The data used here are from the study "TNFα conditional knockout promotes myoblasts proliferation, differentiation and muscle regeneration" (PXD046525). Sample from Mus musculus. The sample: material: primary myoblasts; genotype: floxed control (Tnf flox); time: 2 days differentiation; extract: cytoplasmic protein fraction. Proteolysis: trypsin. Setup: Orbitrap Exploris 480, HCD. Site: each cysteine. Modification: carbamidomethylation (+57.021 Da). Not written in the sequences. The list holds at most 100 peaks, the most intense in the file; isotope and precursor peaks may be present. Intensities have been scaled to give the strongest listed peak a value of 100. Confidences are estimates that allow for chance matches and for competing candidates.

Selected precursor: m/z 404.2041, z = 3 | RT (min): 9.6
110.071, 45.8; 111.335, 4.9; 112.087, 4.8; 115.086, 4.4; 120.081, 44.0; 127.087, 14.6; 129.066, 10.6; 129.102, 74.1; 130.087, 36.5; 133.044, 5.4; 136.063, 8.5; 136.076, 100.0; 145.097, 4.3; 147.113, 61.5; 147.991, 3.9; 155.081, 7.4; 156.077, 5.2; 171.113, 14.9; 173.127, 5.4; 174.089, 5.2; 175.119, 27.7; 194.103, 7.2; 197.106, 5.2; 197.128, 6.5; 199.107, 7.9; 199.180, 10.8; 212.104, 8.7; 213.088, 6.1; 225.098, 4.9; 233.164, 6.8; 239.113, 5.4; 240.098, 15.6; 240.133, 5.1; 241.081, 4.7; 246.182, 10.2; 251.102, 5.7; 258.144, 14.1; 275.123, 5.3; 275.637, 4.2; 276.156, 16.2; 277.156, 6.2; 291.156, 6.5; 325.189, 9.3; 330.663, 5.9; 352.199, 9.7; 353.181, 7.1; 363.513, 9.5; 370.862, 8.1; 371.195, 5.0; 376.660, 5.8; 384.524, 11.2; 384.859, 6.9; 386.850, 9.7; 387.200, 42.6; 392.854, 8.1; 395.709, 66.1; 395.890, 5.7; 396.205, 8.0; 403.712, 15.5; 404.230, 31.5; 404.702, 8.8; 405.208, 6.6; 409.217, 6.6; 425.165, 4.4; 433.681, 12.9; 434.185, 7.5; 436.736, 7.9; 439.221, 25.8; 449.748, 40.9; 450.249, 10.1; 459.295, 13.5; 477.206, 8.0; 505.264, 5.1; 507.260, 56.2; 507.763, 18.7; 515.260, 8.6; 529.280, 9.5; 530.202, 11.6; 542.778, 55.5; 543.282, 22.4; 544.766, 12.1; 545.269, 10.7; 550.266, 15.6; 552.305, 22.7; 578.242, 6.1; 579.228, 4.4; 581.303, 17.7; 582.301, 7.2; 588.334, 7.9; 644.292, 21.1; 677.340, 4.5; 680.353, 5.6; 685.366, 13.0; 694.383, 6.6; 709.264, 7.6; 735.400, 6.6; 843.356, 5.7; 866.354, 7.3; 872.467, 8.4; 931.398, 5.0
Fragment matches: 147.113 y1 +K, 246.182 y2 +V, 173.127 y3²⁺ +V, 459.295 y4 +N, 588.334 y5 +E, 735.400 y6 +F, 872.467 y7 +H, 436.736 y7²⁺, 505.264 y8²⁺ +H, 376.660 b6²⁺, 866.354 b7 +N, 433.681 b7²⁺, 129.102 y1-H2O, 130.087 y1-NH3, 425.165 b7-NH3²⁺, 174.089 a2, 110.071 immonium H, 120.081 immonium F, 434.185 b7²⁺ 13C
Proposed peptide: NSHHFENVVK, confident, 99%
PTMs: none
Monoisotopic mass: 1209.5891 Da
Intensity explained: 25%
Cleavages seen: 8 of 9
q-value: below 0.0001
Measured neutral mass: 1209.590 Da